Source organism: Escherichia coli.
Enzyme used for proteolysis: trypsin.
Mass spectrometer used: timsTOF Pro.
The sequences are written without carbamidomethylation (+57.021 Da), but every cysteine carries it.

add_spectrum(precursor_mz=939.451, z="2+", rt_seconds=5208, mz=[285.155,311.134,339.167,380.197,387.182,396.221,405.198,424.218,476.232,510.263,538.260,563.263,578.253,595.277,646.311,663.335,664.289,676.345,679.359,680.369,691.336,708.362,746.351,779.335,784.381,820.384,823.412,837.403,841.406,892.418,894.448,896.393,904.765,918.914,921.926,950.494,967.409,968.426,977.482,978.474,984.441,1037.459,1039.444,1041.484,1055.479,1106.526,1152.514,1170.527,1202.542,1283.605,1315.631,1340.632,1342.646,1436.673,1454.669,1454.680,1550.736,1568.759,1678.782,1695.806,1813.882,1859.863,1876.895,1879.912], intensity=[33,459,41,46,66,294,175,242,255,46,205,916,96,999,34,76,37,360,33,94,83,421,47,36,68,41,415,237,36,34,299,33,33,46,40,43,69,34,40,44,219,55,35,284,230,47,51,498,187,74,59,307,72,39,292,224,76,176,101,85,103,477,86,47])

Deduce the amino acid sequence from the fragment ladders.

Precursor (2+) at m/z 939.451: neutral mass 1876.887 Da.

y series, read from the C-terminus, beginning at water plus a proton (19.018):
y ion 405.198: +386.180 = a gap, left open
y ion 476.232: +71.034 = A
y ion 563.263: +87.031 = S
y ion 676.345: +113.082 = L/I
y ion 823.412: +147.067 = F
y ion 894.448: +71.036 = A
y ion 1041.484: +147.036 = M(+15.99)
y ion 1170.527: +129.043 = E
y ion 1283.605: +113.078 = L/I
y ion 1340.632: +57.027 = G
y ion 1454.680: +114.048 = N
y ion 1695.806: +241.126 = a gap that may be L/I + Q (this step gives no order)
From the last y ion to the intact peptide (MH+): 182.09 = a gap, left open

b series, N-terminal residue first, counted from a proton (1.007):
b ion 311.134: +310.127 = a gap that may be F + Y (this step gives no order)
b ion 424.218: +113.084 = L/I
b ion 538.260: +114.042 = N
b ion 595.277: +57.017 = G
b ion 708.362: +113.085 = L/I
b ion 837.403: +129.041 = E
b ion 984.441: +147.038 = M(+15.99)
b ion 1055.479: +71.038 = A
b ion 1202.542: +147.063 = F
b ion 1315.631: +113.089 = L/I

Given the precursor mass, the b ion at 311.134 and the y ion at 1695.806 break bonds that are 128.04 apart: Q

Together the steps give [182.09 Da]QLNGLEM(+15.99)AFLSA[386.180 Da], with each open stretch written as its mass. I and L are not distinguished.

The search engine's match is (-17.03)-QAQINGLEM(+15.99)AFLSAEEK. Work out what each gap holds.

The gap of 182.09 is (-17.03)-QA, calculated 182.069.
The gap of 386.180 is EEK, calculated 386.180.
The peptide's calculated mass is 1876.888 Da.

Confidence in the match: firm, 99%
Peak annotations: 285.155 is internal ING, 311.134 is b3, 387.182 is y3-H2O, 396.221 is a4, 405.198 is y3, 424.218 is b4, 476.232 is y4, 510.263 is a5, 538.260 is b5, 563.263 is y5, 578.253 is b6-NH3, 595.277 is b6, 676.345 is y6, 680.369 is a7, 691.336 is b7-NH3, 708.362 is b7, 784.381 is y14++, 820.384 is b8-NH3, 823.412 is y7, 837.403 is b8, 894.448 is y8, 967.409 is b9-NH3, 977.482 is y9-CH4SO, 984.441 is b9, 1037.459 is b10-H2O, 1041.484 is y9, 1055.479 is b10, 1106.526 is y10-CH4SO, 1152.514 is y10-H2O, 1170.527 is y10, 1202.542 is b11, 1283.605 is y11, 1315.631 is b12, 1340.632 is y12, 1436.673 is y13-H2O, 1454.680 is y13, 1550.736 is y14-NH3, 1678.782 is y15-NH3, 1695.806 is y15